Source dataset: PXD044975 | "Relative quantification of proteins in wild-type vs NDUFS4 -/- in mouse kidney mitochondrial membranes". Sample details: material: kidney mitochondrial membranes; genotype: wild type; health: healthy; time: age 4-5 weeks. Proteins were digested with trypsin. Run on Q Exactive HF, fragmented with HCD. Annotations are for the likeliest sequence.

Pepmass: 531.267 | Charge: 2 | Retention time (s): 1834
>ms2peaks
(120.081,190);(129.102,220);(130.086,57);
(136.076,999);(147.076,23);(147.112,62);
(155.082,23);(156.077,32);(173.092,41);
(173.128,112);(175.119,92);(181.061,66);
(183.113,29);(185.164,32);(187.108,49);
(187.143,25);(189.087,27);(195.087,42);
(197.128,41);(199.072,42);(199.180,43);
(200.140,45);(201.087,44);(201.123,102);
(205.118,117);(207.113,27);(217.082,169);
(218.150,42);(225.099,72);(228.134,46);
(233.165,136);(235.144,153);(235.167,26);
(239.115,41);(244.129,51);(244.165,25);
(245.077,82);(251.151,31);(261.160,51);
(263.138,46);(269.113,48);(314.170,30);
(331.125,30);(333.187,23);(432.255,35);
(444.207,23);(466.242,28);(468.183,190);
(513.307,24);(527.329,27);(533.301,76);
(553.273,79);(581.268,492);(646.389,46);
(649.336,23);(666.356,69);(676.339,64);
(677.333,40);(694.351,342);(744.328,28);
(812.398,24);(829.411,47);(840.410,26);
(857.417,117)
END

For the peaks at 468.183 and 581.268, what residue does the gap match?
They sit 113.085 apart, and that matches leucine or isoleucine (L/I) (residue mass 113.084).

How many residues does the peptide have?
Peptide length = 9 residues.

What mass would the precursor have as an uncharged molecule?
1060.519 Da, from (m/z − 1.00728) × 2.

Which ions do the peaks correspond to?
205.118 (y2 +VS); 225.099 (b2 +HS); 468.183 (b4 +EN); 581.268 (b5 +I); 694.351 (b6 +L); 857.417 (b7 +Y); 187.108 (y2-18); 676.339 (b6-18); 553.273 (a5); 666.356 (a6); 189.087 (int(SE-28)); 199.072 (int(SE-18)); 200.140 (int(NI-28)); 217.082 (int(SE)); 228.134 (int(NI)); 235.144 (int(YV-28)); 263.138 (int(YV)); 331.125 (int(SEN)); 444.207 (int(SENI)); 136.076 (imm Y)

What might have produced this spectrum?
{"HSENILYVS": 0.95}